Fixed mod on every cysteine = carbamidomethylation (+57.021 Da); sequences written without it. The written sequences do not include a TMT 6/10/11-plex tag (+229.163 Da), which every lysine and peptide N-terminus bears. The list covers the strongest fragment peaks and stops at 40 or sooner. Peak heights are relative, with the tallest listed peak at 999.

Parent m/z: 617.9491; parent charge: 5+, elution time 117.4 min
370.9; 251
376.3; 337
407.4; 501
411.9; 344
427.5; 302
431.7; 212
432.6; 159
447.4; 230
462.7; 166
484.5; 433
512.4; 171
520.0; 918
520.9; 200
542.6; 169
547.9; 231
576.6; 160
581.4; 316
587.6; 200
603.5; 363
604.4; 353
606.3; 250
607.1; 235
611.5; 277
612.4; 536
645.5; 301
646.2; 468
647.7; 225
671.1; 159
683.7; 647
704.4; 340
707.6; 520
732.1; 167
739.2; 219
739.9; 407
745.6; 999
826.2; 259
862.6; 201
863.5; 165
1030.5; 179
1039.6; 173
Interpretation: HLMELNALDKQEELTPLGVHLAR, probability 0.99
Modified residues: only the fixed ones; Formula: C131[13C]8H231N35[15N]2O39S; Mass error: -2.2 ppm; Share of listed intensity explained: 31%; Bonds covered: 9 of 22; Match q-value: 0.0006; From protein: ATP-dependent DNA/RNA helicase DHX36 (DHX36, Q9H2U1); Neutral mass: 3084.709 Da; Residues whose order the peaks leave open: H1-M3, D9-K10, Q11-E12, E13-T15, P16-R23
Peak assignments:
b4++ 370.9
b5++ 427.5
y8++ 431.7
b6++ 484.5
b7++ 520.0
b8++ 576.6
y11++ 603.5
b3 611.5
y16+++ 683.7
y13++ 732.1
y8 862.6

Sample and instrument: Sampled organism(s): Homo sapiens. Digestion: trypsin. Run on Orbitrap Fusion Lumos, fragmented with CID. Fragment masses are of low resolution, good to about 0.5 m/z.